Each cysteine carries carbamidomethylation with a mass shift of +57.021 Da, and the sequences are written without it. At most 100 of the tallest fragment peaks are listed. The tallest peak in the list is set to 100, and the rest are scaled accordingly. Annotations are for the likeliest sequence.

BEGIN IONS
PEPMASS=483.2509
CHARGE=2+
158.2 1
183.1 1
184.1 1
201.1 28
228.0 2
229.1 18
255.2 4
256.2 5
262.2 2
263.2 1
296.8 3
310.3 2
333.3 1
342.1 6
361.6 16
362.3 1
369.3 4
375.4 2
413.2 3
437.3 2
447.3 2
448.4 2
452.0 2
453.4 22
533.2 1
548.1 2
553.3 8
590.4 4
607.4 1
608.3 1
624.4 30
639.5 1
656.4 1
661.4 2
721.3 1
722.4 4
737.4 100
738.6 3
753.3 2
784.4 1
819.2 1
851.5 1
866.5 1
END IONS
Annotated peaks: 201.1 -> a2, 229.1 -> b2, 310.3 -> y2, 342.1 -> b3, 369.3 -> y6^2+, 413.2 -> b4, 553.3 -> y4, 624.4 -> y5, 737.4 -> y6, 738.6 -> y6 isotope
Leading candidate: DILANEYK, very high
Chemical formula: C43H68N10O15
Monoisotopic mass: 964.4866 Da
Explained intensity: 68%
Backbone bonds with an ion: 4 of 7
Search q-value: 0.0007
Source protein: DNA gyrase subunit A (gyrA, P05653)
Protein's organism: Bacillus subtilis
Observed mass: 964.487 Da

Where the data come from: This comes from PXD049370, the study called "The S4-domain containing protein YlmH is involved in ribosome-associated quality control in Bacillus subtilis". Derived from Bacillus subtilis subsp. subtilis str. 168. The sample: strain: 168; material: cells; medium: LB; extract: anti-FLAG affinity pull-down, in-gel tryptic digest. The proteins underwent trypsin digestion. Acquisition was done on Q Exactive Plus. Fragment tolerance: 0.5 m/z.